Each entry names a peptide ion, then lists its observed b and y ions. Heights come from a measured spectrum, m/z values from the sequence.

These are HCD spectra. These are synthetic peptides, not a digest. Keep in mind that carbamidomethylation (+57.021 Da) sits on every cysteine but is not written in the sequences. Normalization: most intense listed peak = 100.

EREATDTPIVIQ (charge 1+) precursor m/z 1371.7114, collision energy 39
147.076/4 y1
260.160/2 y2
286.151/14 b2
415.194/8 b3
486.231/3 b4
569.366/2 y5
587.278/5 b5
702.305/100 b6
803.353/4 b7
1013.490/3 b9
1112.558/4 b10
1225.642/4 b11
1242.669/4 y11

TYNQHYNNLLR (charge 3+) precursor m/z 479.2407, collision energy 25
175.119/4 y1
265.118/11 b2
288.203/5 y2
401.287/3 y3
465.251/19 y7^2+
515.330/4 y4
529.281/4 y8^2+
586.302/100 y9^2+
629.373/7 y5
667.834/37 y10^2+
792.436/9 y6
929.495/7 y7

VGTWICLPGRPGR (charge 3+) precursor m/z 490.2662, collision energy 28
157.097/8 b2
258.145/6 b3
320.188/7 y6^2+
329.193/2 y3
376.730/5 y7^2+
444.224/1 b4
456.745/48 y8^2+
513.287/100 y9^2+
606.327/75 y10^2+
639.369/4 y6
647.840/2 b12^2+
656.851/28 y11^2+
685.362/81 y12^2+
912.483/2 y8

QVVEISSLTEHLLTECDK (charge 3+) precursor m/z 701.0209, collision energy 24
147.113/3 y1
228.134/20 b2
327.203/6 b3
422.170/1 y3
456.245/3 b4
508.247/2 y8^2+
572.769/1 y9^2+
612.317/2 b11^2+
623.293/9 y10^2+
652.261/6 y5
668.859/1 b12^2+
679.835/4 y11^2+
723.351/17 y12^2+
765.345/6 y6
766.867/100 y13^2+
823.409/55 y14^2+
878.429/4 y7
887.930/54 y15^2+
937.464/83 y16^2+
957.525/1 b9
986.998/4 y17^2+
1015.488/3 y8

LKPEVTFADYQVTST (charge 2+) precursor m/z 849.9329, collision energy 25
120.066/11 y1
207.098/65 y2
242.186/100 b2
308.145/76 y3
407.214/22 y4
468.282/5 b4
501.269/7 b9^2+
535.272/12 y5
567.350/20 b5
582.800/8 b10^2+
646.830/52 b11^2+
668.398/12 b6
696.364/26 b12^2+
698.336/6 y6
746.888/38 b13^2+
790.404/10 b14^2+
813.362/1 y7
815.466/11 b7
884.400/3 y8
886.503/13 b8
1001.530/22 b9
1031.468/3 y9
1132.516/6 y10
1164.594/23 b10
1292.652/47 b11
1391.721/58 b12
1457.679/19 y13
1492.768/14 b13

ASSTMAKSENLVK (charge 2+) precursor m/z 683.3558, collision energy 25
147.113/93 y1
159.076/9 b2
246.181/49 y2
347.156/17 b4
473.308/34 y4
478.197/19 b5
504.227/24 b10^2+
510.281/13 y9^2+
549.234/25 b6
560.769/38 b11^2+
560.805/37 y10^2+
602.351/11 y5
604.321/76 y11^2+
610.303/10 b12^2+
647.837/62 y12^2+
677.329/11 b7
689.383/90 y6
817.478/63 y7
888.515/100 y8
893.403/26 b9
1007.446/32 b10
1019.555/50 y9
1120.530/55 b11
1219.599/65 b12

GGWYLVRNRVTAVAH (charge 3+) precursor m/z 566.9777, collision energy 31
156.077/97 y1
227.114/13 y2
301.130/5 b3
464.193/1 b4
498.267/1 y5
551.799/5 b9^2+
597.336/1 y6
601.333/1 b10^2+
618.370/2 y11^2+
687.375/8 b12^2+
699.902/5 y12^2+
736.910/33 b13^2+
772.428/100 b14^2+

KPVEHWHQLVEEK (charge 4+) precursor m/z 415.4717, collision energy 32
147.113/84 y1
226.155/7 b2
252.637/4 y4^2+
276.155/100 y2
305.493/25 b7^3+
325.223/8 b3
348.179/11 b8^3+
405.198/59 y3
441.738/19 y7^2+
454.266/8 b4
478.577/4 y11^3+
504.266/97 y4
504.925/5 b12^3+
510.928/47 y12^3+
521.765/84 b8^2+
534.777/17 y8^2+
578.307/25 b9^2+
591.325/7 b5
603.307/35 y9^2+
617.350/45 y5
667.828/27 y10^2+
692.362/3 b11^2+
717.362/39 y11^2+
745.409/28 y6
777.404/15 b6
882.468/29 y7
1068.547/17 y8

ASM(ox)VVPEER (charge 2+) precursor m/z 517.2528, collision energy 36
159.076/3 b2
175.119/13 y1
265.632/2 y4^2+
304.162/24 y2
306.112/20 b3
405.180/9 b4
433.204/3 y3
530.257/100 y4
629.325/46 y5
728.394/44 y6
875.429/3 y7

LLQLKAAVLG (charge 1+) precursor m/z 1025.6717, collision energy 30
227.175/11 b2
355.234/100 b3
468.318/30 b4
558.361/15 y6
596.413/23 b5
667.450/45 b6
671.445/4 y7
738.487/54 b7
837.556/53 b8
950.640/27 b9

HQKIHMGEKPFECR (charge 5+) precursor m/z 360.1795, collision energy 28
175.119/37 y1
215.459/9 b5^3+
266.125/20 b2
322.685/100 b5^2+
335.150/88 y2
354.660/17 y5^2+
388.205/11 b6^2+
394.220/6 b3
396.210/6 b10^3+
416.716/9 b7^2+
418.708/16 y6^2+
430.862/9 y10^3+
464.192/36 y3
468.557/3 y11^3+
481.237/16 b8^2+
488.247/4 b12^3+
507.304/17 b4
511.740/30 y8^2+
545.285/9 b9^2+
577.260/14 y9^2+
611.261/17 y4
708.313/91 y5
836.408/4 y6
961.467/4 b8